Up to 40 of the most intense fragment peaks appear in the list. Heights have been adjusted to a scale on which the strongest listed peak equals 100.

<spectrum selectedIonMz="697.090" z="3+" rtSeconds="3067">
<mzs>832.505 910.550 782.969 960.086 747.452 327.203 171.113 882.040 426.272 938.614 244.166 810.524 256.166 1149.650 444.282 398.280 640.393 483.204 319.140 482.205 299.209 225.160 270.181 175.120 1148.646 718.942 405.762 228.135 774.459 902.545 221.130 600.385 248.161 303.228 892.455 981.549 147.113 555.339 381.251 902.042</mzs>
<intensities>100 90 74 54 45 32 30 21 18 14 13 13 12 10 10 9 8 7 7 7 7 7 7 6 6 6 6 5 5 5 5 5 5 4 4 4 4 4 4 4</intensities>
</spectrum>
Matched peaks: 171.113 -> b2; 175.120 -> y1; 228.135 -> internal VAG; 256.166 -> internal K[Propionyl]A; 270.181 -> b3; 299.209 -> a4; 327.203 -> b4; 398.280 -> a5; 405.762 -> y7^2; 426.272 -> b5; 600.385 -> y5; 640.393 -> y19^3; 718.942 -> y13^2; 747.452 -> y14^2; 774.459 -> y15-NH3^2; 782.969 -> y15^2; 810.524 -> y7; 832.505 -> y16^2; 882.040 -> y17^2; 902.042 -> y18-NH3^2; 902.545 -> y18-NH3^2 isotope; 910.550 -> y18^2; 938.614 -> y8; 960.086 -> y19^2
Best candidate: AVVGVVAGGGRIDKPILK[Propionyl]AGR, 0.85
Modifications: propionylation on K18 | Molecular formula: C93H165N29O25 | Calculated mass: 2088.2531 Da | Share of listed intensity explained: 85% | Backbone bonds with an ion: 11 of 20 | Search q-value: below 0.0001 | Protein: Large ribosomal subunit protein uL2 (RPL8, P62917) | Protein positions: 164-184 | Species: Homo sapiens | Precursor neutral mass: 2088.248 Da

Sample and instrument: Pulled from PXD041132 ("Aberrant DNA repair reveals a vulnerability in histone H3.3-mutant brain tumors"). The sample under study is from Homo sapiens. The peptides result from digestion with trypsin. For these measurements the instrument was Q Exactive HF and fragmentation was done by HCD.